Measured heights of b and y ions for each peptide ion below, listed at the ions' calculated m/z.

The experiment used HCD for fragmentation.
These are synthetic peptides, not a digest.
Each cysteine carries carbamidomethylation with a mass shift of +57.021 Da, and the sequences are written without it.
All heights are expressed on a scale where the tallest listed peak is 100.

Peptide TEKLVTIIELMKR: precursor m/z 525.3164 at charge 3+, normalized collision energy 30
Masse 676.381 Int. 100 y5, Masse 672.426 Int. 84 y11++, Masse 547.338 Int. 57 y4
Masse 789.465 Int. 52 y6, Masse 785.477 Int. 40 b7, Masse 395.236 Int. 36 y6++
Masse 608.378 Int. 36 y10++, Masse 434.254 Int. 33 y3, Masse 551.836 Int. 30 y9++
Masse 231.098 Int. 23 b2, Masse 502.302 Int. 21 y8++, Masse 175.119 Int. 17 y1
Masse 338.694 Int. 13 y5++, Masse 571.345 Int. 13 b5, Masse 274.173 Int. 12 y4++
Masse 472.277 Int. 12 b4, Masse 451.778 Int. 11 y7++, Masse 303.214 Int. 10 y2
Masse 1003.597 Int. 10 y8, Masse 902.549 Int. 9 y7, Masse 336.700 Int. 6 b6++
Masse 359.193 Int. 6 b3, Masse 393.242 Int. 6 b7++, Masse 736.947 Int. 6 y12++
Masse 1027.603 Int. 5 b9, Masse 449.784 Int. 4 b8++, Masse 898.561 Int. 4 b8
Masse 514.305 Int. 3 b9++, Masse 1102.665 Int. 3 y9, Masse 217.631 Int. 2 y3++
Masse 636.368 Int. 2 b11++, Masse 1215.749 Int. 1 y10

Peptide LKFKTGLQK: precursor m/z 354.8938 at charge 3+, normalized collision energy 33
Masse 546.325 Int. 100 y5, Masse 445.277 Int. 49 y4, Masse 674.420 Int. 41 y6
Masse 147.113 Int. 37 y1, Masse 275.171 Int. 30 y2, Masse 821.488 Int. 27 y7
Masse 675.419 Int. 24 b6, Masse 411.248 Int. 16 y7++, Masse 475.295 Int. 16 y8++
Masse 388.255 Int. 15 y3, Masse 337.713 Int. 11 y6++, Masse 242.186 Int. 10 b2
Masse 389.255 Int. 9 b3, Masse 338.213 Int. 8 b6++, Masse 273.666 Int. 1 y5++

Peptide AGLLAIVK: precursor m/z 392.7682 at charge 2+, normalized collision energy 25
Masse 543.386 Int. 100 y5, Masse 713.492 Int. 79 y7, Masse 430.302 Int. 67 y4
Masse 656.471 Int. 40 y6, Masse 242.150 Int. 31 b3, Masse 328.739 Int. 25 y6++
Masse 129.066 Int. 21 b2, Masse 246.181 Int. 16 y2, Masse 147.113 Int. 12 y1
Masse 359.265 Int. 11 y3, Masse 355.234 Int. 9 b4, Masse 426.271 Int. 4 b5
Masse 357.250 Int. 3 y7++, Masse 539.355 Int. 3 b6, Masse 272.197 Int. 1 y5++

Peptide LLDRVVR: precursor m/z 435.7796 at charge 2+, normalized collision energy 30
Masse 175.119 Int. 100 y1, Masse 265.182 Int. 94 y4++, Masse 696.440 Int. 34 b6
Masse 227.175 Int. 14 b2, Masse 498.303 Int. 14 b4, Masse 597.372 Int. 14 b5
Masse 373.256 Int. 12 y3, Masse 379.238 Int. 12 y6++, Masse 322.696 Int. 8 y5++
Masse 274.187 Int. 4 y2, Masse 644.384 Int. 4 y5